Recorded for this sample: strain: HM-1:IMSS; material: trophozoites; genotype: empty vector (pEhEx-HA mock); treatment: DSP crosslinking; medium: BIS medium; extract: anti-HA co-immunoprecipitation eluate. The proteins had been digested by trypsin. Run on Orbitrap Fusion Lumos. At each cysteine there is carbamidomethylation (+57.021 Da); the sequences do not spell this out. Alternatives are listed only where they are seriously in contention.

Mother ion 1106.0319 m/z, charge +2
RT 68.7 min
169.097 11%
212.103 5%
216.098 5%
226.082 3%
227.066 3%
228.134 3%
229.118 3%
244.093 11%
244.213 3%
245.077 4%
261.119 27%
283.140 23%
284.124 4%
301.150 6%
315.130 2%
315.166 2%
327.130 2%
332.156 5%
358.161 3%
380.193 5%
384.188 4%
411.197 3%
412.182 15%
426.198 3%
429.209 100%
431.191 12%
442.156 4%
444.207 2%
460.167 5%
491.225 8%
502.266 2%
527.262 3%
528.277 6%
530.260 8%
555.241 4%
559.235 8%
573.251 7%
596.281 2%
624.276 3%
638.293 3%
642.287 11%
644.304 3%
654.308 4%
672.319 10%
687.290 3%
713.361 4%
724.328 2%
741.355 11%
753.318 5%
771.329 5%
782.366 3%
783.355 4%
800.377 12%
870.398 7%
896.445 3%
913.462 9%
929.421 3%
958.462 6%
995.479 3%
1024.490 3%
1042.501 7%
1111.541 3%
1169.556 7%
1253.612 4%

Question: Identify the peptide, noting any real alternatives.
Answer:
* IDESQVQIEPNPAFDVPANQ 99%

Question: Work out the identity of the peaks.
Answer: {"y2": 261.119, "y3": 332.156, "y4": 429.209, "y5": 528.277, "y9": 958.462, "y11": 1169.556, "b2": 229.118, "b3": 358.161, "b5": 573.251, "b6": 672.319, "b7": 800.377, "b8": 913.462, "b9": 1042.501, "y2-NH3": 244.093, "y3-NH3": 315.130, "y4-H2O": 411.197, "y4-NH3": 412.182, "b5-H2O": 555.241, "b6-H2O": 654.308, "b7-H2O": 782.366, "b7-NH3": 783.355, "b9-H2O": 1024.490, "int PA": 169.097, "int PN": 212.103, "int SQ": 216.098, "int DE-H2O": 227.066, "int QV": 228.134, "int DE": 245.077, "int NPA": 283.140, "int SQV": 315.166, "int PNPA": 380.193, "int PAFD": 431.191, "int ESQV": 444.207, "int DESQ": 460.167, "int PNPAF": 527.262, "int PAFDV": 530.260, "int PNPAFD": 642.287}

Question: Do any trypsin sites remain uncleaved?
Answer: Count: 0.

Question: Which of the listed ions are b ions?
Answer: b2, b3, b5, b6, b7, b8 and b9.